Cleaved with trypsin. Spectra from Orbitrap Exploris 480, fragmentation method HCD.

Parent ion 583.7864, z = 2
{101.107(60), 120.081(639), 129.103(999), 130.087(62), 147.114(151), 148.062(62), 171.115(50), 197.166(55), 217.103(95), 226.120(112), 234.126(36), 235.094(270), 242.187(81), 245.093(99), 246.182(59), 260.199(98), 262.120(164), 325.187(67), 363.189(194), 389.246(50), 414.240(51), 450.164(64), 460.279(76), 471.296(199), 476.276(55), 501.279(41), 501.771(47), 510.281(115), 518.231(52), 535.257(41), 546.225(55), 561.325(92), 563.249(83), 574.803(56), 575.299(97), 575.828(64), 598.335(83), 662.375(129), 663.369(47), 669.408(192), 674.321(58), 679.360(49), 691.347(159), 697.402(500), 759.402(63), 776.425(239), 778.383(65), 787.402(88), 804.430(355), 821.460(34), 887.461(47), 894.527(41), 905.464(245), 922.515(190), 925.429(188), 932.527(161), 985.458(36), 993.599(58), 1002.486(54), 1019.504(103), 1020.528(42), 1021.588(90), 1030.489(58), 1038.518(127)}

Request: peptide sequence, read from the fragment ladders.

Converting the precursor at m/z 583.7864 (2+) to neutral mass gives 1165.558 Da.

Series: y; read from: C-terminus; start: water plus a proton (19.018):
y1 147.114: +128.096 = K
y2 260.199: +113.085 = L/I
y3 389.246: +129.047 = E
y4 460.279: +71.033 = A
y5 561.325: +101.046 = T
y6 662.375: +101.050 = T
y7 776.425: +114.050 = N
y8 905.464: +129.039 = E
y9 1019.504: +114.040 = N
From: last y ion; to: whole peptide (MH+); difference: 147.06 = F

Peptide matched to the spectrum: FNENTTAELK, computed mass 1165.562 Da. The ladders do not distinguish L from I.

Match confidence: strong
Peak labels: y1 at 147.114, y2 at 260.199, y3 at 389.246, y4 at 460.279, y5 at 561.325, y6 at 662.375, y7 at 776.425, y8 at 905.464, y9 at 1019.504, b2 at 262.120, y1-H2O at 129.103, y1-NH3 at 130.087, y9-NH3 at 1002.486, b2-NH3 at 245.093, a2 at 234.126, immonium K at 101.107, immonium F at 120.081
Likely interfering peptide: KLGDNYLKSE [z=2] - y1 at 148.062, y2 at 235.094, b2 at 242.187, y3 at 363.189, b4 at 414.240, y4 at 476.276, b6 at 691.347, b7 at 804.430, y8 at 925.429, b8 at 932.527, y9 at 1038.518